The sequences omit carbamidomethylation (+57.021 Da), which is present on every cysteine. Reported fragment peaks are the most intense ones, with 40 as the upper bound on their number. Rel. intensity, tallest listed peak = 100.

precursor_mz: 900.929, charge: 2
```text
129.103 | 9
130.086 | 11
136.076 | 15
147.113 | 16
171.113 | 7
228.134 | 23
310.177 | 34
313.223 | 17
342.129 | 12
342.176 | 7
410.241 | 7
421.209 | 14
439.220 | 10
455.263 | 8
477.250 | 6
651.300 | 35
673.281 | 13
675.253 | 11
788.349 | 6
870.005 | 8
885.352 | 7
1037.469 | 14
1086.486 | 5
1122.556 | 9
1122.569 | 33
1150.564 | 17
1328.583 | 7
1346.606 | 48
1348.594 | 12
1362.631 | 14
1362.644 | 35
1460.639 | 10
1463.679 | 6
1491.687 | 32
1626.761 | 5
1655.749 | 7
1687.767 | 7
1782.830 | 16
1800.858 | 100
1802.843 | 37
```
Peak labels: none
Peptide matches: not identified

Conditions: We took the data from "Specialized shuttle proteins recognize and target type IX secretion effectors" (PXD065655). This one is from Flavobacterium johnsoniae. Digested with trypsin. Spectrometer: Q Exactive Plus. Peaks come from MaxQuant's processed lists, in which most multiply charged fragments are given as 1+.